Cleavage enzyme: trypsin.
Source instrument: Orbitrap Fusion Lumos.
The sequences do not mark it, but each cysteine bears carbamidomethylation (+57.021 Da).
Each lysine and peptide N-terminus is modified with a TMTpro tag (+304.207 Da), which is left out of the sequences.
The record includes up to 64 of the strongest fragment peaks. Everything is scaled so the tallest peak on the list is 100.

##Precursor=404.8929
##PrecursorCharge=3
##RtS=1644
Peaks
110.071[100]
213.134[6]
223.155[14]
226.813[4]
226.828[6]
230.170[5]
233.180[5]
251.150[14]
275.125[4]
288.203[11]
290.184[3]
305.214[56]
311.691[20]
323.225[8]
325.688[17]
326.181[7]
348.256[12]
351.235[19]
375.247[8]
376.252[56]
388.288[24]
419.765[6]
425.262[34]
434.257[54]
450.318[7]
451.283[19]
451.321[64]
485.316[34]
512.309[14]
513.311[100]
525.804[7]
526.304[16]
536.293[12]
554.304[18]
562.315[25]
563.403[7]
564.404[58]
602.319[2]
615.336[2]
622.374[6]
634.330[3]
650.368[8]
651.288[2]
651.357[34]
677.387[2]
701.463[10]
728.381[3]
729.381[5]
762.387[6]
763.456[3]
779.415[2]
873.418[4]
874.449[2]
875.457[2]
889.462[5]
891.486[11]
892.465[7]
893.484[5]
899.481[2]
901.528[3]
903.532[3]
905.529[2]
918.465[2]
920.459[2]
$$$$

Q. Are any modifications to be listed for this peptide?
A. No modification to report.

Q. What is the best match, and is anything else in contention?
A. EQPEHLR - confident

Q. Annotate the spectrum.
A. 110.071 immonium H, 305.214 intact tag, 434.257 b1, 425.262 y3, 651.357 y5, 562.315 b2, 554.304 y4, 536.293 y4-H2O, 288.203 y2, 326.181 y5 2+, 213.134 y3 2+, 762.387 y6-NH3, 634.330 y5-NH3, 779.415 y6

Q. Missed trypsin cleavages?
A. No missed sites.

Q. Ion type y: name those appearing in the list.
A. y2, y3, y4, y5 and y6.

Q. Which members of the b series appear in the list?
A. b1 and b2.